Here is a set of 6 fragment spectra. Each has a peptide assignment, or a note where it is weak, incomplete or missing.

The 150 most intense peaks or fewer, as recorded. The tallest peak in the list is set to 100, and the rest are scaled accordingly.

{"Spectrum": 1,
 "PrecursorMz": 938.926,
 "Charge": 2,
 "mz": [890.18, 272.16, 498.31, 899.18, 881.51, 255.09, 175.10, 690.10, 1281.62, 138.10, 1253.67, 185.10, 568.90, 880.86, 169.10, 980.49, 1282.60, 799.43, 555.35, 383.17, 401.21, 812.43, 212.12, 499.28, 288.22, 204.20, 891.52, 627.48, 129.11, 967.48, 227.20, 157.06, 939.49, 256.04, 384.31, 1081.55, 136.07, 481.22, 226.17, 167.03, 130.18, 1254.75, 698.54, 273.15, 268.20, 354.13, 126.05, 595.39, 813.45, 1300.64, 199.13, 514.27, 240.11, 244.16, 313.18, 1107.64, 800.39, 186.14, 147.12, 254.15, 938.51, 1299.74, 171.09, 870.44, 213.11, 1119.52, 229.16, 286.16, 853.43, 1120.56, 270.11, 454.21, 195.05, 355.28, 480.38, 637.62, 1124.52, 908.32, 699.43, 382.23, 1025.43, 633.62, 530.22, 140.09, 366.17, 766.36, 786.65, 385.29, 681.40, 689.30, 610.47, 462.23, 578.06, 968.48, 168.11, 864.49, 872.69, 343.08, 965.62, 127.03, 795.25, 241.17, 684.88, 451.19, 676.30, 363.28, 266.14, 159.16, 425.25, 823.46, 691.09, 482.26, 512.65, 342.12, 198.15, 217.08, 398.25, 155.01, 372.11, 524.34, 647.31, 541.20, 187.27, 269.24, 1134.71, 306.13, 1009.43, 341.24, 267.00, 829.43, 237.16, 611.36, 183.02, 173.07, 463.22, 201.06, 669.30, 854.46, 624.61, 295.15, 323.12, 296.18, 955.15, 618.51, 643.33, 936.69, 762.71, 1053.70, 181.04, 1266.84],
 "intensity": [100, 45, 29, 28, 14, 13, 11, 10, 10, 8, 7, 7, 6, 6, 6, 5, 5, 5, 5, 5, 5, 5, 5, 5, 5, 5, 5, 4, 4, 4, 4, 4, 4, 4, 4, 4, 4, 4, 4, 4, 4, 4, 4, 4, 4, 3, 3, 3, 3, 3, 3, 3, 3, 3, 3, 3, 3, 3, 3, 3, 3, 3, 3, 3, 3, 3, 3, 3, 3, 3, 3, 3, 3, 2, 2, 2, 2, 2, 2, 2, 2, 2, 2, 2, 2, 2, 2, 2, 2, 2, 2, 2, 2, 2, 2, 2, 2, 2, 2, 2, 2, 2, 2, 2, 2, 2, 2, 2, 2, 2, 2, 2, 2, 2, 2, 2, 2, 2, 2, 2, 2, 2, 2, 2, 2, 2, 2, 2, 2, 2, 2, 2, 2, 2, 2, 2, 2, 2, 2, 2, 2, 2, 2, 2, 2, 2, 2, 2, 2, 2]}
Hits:
1. (ac)-AATDLERVS(ph)NAEPEPR (fairly high)
PTMs: acetylation on the N-terminus and phosphorylation on S9
Molecular formula: C74H122N23O32P
Monoisotopic mass: 1875.8364 Da
Peak assignments: 175.10 is y1 | 272.16 is y2 | 498.31 is y4 | 812.43 is y7 | 185.10 is b2 | 286.16 is b3 | 514.27 is b5 | 799.43 is b7 | 254.15 is y2-H2O | 255.09 is y2-NH3 | 980.49 is y9-H3PO4 | 167.03 is b2-H2O | 268.20 is b3-H2O | 967.48 is b9-H3PO4 | 1081.55 is b10-H3PO4 | 1281.62 is b12-H3PO4 | 690.10 is b13-H3PO4 2+ or y12-H3PO4 2+ | 881.51 is y8-H3PO4 or b8-NH3 | 890.18 is parent-H3PO4 2+ | 499.28 is y4 M+1 | 800.39 is b7 M+1 | 813.45 is y7 M+1 | 968.48 is b9-H3PO4 M+1 | 1282.60 is b12-H3PO4 M+1

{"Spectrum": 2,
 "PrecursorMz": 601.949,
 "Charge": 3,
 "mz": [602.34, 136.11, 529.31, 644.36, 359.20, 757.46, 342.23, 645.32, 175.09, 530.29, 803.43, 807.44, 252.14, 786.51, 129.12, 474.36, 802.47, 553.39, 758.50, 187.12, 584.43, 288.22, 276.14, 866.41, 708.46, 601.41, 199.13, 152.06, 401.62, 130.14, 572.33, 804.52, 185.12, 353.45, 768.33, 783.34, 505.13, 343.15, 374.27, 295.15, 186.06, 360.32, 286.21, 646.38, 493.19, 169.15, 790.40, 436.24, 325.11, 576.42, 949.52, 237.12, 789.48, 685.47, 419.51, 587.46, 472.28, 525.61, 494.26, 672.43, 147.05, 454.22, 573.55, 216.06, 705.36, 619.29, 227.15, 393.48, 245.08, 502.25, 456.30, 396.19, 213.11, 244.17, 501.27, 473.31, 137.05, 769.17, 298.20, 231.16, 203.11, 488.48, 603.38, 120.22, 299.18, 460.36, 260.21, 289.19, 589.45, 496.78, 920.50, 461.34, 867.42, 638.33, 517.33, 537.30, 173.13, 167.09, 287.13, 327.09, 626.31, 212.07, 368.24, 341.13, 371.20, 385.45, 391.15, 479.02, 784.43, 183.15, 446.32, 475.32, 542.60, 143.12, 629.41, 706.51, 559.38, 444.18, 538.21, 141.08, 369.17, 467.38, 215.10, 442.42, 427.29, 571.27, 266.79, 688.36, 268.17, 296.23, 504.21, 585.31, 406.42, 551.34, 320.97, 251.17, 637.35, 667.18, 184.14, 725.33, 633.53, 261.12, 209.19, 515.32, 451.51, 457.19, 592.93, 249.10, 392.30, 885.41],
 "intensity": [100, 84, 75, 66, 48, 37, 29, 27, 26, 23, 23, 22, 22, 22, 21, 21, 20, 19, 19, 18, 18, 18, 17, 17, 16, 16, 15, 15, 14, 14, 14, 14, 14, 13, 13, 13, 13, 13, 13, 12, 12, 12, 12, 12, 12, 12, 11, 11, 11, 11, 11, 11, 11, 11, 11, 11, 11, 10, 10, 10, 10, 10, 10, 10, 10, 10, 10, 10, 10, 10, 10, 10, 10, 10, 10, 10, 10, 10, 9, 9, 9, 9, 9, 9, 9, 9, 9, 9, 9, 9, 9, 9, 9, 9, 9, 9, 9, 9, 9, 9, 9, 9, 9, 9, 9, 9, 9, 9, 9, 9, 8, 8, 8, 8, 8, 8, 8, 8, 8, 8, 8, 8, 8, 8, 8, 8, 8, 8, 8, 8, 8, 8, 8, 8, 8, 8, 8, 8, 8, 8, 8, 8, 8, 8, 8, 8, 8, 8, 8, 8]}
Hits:
1. KFS(ph)EPNTYIDGLPSR (high)
PTMs: phosphorylation on S3
Molecular formula: C77H119N20O28P
Monoisotopic mass: 1802.8240 Da
Peak assignments: 175.09 is y1 | 359.20 is y3 | 472.28 is y4 | 529.31 is y5 | 644.36 is y6 | 757.46 is y7 | 920.50 is y8 | 276.14 is b2 | 783.34 is b6 | 638.33 is b10 2+ | 571.27 is b5-H3PO4 | 136.11 is Y immonium | 360.32 is y3 M+1 | 530.29 is y5 M+1 | 645.32 is y6 M+1 | 758.50 is y7 M+1 | 784.43 is b6 M+1

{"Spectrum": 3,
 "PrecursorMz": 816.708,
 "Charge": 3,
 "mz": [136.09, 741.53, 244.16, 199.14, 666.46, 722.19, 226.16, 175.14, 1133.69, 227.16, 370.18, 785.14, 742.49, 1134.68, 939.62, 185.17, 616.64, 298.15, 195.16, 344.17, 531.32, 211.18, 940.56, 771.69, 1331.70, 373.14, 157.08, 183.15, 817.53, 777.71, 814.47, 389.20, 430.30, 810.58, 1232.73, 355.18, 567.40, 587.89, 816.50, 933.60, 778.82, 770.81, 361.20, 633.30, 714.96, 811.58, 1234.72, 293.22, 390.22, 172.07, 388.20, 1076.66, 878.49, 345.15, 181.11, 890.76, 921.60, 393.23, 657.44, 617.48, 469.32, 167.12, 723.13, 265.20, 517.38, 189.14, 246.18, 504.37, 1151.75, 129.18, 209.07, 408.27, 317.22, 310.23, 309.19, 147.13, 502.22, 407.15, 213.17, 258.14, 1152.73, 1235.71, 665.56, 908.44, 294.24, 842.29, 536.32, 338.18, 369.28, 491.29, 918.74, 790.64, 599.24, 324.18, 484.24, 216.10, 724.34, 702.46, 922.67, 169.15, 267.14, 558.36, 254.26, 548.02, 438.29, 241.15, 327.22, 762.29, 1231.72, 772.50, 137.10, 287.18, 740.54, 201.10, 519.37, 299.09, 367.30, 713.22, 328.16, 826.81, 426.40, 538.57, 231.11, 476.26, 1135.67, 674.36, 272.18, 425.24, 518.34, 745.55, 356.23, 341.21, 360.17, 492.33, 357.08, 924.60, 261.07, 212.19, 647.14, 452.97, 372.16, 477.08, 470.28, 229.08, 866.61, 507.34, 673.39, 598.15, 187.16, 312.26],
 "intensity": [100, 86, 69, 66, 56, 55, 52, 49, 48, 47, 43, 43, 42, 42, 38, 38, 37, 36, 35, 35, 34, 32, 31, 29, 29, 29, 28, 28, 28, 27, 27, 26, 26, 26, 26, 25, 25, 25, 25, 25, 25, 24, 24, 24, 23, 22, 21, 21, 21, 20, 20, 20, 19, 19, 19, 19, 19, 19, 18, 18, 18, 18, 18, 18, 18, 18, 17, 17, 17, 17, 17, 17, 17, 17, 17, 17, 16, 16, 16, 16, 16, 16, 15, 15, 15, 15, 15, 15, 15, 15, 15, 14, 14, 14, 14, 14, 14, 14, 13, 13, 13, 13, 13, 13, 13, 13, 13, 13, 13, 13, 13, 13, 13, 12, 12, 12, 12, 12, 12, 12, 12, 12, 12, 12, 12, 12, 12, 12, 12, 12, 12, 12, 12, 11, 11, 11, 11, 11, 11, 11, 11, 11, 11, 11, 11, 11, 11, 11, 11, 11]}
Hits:
1. ENYEDQEPLVGHES(ph)PITLAAR (high)
PTMs: phosphorylation on S14
Molecular formula: C102H159N28O40P
Monoisotopic mass: 2447.1006 Da
Peak assignments: 175.14 is y1 | 246.18 is y2 | 317.22 is y3 | 430.30 is y4 | 531.32 is y5 | 741.53 is y7 | 587.89 is y10 2+ | 1231.72 is y11 | 616.64 is y11 2+ | 244.16 is b2 | 407.15 is b3 | 536.32 is b4 | 810.58 is y8-H3PO4 | 939.62 is y9-H3PO4 | 226.16 is b2-H2O | 389.20 is b3-H2O | 722.19 is y13 2+ or y14-H3PO4 2+ | 770.81 is b13 2+ or y14 2+ | 908.44 is y8 or b7 | 136.09 is Y immonium | 742.49 is y7 M+1

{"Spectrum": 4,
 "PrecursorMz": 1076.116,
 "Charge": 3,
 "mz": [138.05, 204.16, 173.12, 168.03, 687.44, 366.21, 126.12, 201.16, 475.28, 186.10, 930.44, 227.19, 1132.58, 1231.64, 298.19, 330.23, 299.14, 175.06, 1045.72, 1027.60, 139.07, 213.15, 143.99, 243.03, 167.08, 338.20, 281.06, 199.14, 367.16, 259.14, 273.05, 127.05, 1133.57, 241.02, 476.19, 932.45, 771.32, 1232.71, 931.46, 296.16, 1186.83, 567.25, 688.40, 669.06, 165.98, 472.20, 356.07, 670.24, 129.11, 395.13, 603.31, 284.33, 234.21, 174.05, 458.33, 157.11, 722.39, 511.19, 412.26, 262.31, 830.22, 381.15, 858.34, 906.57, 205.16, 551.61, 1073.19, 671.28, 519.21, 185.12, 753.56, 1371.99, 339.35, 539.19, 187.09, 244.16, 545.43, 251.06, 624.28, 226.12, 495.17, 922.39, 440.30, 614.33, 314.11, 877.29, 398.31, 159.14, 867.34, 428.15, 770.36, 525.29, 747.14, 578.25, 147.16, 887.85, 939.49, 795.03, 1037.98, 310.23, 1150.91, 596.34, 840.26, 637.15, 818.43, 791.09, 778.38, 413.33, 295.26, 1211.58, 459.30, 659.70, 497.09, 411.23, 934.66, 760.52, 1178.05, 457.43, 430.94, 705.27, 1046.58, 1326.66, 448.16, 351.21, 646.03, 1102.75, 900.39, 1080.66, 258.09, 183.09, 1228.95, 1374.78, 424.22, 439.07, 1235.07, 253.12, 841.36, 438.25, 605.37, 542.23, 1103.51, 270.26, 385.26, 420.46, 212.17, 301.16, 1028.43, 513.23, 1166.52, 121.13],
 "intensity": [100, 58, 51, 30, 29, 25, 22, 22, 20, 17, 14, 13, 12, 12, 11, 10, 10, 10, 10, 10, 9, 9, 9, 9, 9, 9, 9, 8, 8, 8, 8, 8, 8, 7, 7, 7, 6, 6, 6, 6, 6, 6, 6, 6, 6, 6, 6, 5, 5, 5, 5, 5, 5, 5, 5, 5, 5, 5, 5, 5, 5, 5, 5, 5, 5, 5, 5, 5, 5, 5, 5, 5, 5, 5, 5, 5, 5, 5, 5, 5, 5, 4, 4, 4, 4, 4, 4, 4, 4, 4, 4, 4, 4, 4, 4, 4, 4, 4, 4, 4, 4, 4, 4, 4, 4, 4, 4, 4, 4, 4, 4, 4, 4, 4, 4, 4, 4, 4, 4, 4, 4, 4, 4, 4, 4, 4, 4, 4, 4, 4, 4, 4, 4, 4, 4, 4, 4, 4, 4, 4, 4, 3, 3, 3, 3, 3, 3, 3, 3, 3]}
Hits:
1. TVEEPSNPEASSSTSVT(ph)PDVSDNEPDHYR (medium)
2. TVEEPSNPEASSSTS(ph)VTPDVSDNEPDHYR (very low)
3. TVEEPSNPEAS(ph)SSTSVTPDVSDNEPDHYR (very low)
4. TVEEPSNPEASSS(ph)TSVTPDVSDNEPDHYR (very low)
Peak assignments (best match): 175.06 is y1 | 338.20 is y2 | 475.28 is y3 | 687.44 is y5 | 930.44 is y7 | 1132.58 is y9 | 1231.64 is y10 | 201.16 is b2 | 330.23 is b3 | 1211.58 is b12-NH3 | 173.12 is a2 | 476.19 is y3 M+1 | 688.40 is y5 M+1 | 931.46 is y7 M+1 | 1133.57 is y9 M+1 | 1232.71 is y10 M+1

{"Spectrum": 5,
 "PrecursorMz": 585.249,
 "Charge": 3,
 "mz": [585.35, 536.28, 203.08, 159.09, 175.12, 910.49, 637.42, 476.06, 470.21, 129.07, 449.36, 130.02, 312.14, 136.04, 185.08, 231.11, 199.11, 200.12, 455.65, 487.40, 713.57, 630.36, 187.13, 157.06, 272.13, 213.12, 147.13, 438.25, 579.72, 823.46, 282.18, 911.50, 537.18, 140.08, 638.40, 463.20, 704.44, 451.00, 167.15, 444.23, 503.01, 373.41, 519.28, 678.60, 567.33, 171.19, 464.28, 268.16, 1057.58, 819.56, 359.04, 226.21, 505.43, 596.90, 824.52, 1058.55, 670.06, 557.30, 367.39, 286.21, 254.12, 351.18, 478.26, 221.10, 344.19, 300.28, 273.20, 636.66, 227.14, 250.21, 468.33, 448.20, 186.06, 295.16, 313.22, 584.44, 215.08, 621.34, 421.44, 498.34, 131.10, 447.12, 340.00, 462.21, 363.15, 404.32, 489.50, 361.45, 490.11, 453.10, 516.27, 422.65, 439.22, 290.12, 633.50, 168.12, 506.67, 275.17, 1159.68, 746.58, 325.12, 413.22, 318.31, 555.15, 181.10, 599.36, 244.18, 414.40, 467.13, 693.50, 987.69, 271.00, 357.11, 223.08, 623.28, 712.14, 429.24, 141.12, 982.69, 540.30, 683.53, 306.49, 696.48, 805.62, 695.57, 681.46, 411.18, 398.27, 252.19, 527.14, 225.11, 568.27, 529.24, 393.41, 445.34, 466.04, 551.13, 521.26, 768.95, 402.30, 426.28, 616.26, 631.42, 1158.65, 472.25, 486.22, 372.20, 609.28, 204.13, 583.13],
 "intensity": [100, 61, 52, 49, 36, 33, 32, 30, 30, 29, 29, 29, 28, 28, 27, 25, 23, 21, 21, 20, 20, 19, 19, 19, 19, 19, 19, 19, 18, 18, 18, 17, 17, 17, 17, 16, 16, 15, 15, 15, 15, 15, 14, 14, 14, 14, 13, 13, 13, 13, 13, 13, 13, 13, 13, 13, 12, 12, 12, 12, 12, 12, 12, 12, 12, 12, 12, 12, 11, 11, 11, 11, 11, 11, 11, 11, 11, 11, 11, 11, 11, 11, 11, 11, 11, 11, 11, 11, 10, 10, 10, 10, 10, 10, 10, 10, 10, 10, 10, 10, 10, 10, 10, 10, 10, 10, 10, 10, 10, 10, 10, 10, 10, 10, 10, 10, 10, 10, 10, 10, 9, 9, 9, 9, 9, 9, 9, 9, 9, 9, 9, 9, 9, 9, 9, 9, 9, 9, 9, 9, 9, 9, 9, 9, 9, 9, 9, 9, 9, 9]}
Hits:
1. TES(ph)PTTFSWTSHHR (fairly high)
PTMs: phosphorylation on S3
Molecular formula: C73H105N22O27P
Monoisotopic mass: 1752.7257 Da
Peak assignments: 175.12 is y1 | 312.14 is y2 | 449.36 is y3 | 536.28 is y4 | 637.42 is y5 | 823.46 is y6 | 910.49 is y7 | 455.65 is y7 2+ | 1057.58 is y8 | 529.24 is y8 2+ | 1158.65 is y9 | 630.36 is y10 2+ | 231.11 is b2 | 295.16 is y2-NH3 | 213.12 is b2-H2O | 203.08 is a2 | 159.09 is W immonium | 537.18 is y4 M+1 | 638.40 is y5 M+1 | 911.50 is y7 M+1

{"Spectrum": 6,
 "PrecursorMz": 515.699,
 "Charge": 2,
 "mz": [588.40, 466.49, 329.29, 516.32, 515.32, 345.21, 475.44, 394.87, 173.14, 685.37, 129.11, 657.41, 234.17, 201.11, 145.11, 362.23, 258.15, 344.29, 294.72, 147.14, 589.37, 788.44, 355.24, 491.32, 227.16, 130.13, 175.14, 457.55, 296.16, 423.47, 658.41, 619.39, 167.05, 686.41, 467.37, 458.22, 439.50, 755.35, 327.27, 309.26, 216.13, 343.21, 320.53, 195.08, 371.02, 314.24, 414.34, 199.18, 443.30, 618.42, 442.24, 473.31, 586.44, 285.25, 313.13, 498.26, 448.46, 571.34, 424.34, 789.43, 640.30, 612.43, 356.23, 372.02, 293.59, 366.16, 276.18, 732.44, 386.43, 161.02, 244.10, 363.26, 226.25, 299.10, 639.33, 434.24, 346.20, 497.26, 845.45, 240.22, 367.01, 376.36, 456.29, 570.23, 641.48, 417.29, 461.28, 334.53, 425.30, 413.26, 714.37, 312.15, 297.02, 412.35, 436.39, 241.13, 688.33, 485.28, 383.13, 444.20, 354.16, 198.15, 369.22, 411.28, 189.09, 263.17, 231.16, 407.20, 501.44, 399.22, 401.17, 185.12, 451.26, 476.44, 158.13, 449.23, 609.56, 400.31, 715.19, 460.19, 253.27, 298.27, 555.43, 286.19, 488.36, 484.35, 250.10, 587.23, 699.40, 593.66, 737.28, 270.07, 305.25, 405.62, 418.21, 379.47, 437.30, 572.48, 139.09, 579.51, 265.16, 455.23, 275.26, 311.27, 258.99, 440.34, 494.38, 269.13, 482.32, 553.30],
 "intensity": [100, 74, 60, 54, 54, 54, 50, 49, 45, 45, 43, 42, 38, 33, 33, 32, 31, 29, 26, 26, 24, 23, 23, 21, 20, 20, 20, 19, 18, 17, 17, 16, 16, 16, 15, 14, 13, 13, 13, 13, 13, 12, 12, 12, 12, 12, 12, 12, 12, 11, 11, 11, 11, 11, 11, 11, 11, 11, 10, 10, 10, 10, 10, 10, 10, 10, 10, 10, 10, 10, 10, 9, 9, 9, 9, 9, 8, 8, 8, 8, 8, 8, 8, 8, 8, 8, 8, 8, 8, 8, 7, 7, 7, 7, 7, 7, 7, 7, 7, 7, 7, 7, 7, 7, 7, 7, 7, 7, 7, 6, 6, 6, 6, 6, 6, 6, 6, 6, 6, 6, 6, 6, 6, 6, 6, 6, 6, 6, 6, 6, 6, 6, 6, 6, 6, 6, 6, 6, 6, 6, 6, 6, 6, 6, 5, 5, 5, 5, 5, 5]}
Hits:
1. SGMS(ph)PEQSK (high)
PTMs: phosphorylation on S4
Molecular formula: C37H64N11O19PS
Monoisotopic mass: 1029.3838 Da
Peak assignments: 147.14 is y1 | 234.17 is y2 | 362.23 is y3 | 491.32 is y4 | 588.40 is y5 | 294.72 is y5 2+ | 755.35 is y6 | 145.11 is b2 | 276.18 is b3 | 129.11 is y1-H2O | 216.13 is y2-H2O | 473.31 is y4-H2O | 657.41 is y6-H3PO4 | 737.28 is y6-H2O | 329.29 is y6-H3PO4 2+ | 788.44 is y7-H3PO4 | 394.87 is y7-H3PO4 2+ | 845.45 is y8-H3PO4 | 258.15 is b3-H2O | 442.24 is b5-H3PO4 | 699.40 is b7-H3PO4 | 345.21 is b4-H3PO4 or y3-NH3 | 571.34 is b6-H3PO4 or y5-NH3 | 466.49 is parent-H3PO4 2+ | 363.26 is y3 M+1 | 589.37 is y5 M+1 | 658.41 is y6-H3PO4 M+1 | 789.43 is y7-H3PO4 M+1

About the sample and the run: The sample is from Mus musculus. The measurements were made on Orbitrap Fusion Lumos. Expect fragment mass errors of up to 0.5 m/z.